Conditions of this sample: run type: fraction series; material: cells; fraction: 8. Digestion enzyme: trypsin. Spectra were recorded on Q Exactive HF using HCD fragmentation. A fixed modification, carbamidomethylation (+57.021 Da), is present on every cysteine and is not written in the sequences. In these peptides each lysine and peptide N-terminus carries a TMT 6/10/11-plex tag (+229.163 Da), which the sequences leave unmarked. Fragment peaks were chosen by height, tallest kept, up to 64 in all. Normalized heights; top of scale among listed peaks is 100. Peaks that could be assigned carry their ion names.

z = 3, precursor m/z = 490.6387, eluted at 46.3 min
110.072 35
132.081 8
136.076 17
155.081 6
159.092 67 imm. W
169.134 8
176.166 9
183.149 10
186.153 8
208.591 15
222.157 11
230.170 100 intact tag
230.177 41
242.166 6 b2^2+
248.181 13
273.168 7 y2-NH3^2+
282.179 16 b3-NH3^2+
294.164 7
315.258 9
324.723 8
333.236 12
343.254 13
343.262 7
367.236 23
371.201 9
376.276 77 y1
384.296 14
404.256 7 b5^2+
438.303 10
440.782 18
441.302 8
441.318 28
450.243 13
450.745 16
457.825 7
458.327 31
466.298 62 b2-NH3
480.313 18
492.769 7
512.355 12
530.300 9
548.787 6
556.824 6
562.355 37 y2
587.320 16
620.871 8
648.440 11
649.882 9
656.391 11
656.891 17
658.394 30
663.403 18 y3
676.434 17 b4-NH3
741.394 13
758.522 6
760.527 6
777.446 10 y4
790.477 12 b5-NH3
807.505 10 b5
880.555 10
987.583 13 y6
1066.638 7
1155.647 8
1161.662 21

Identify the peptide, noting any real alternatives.
* PRPLNTWK - 0.99

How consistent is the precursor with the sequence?
The calculated m/z comes out at 490.6379, for an error of +1.5 ppm.

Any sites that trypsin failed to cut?
Zero.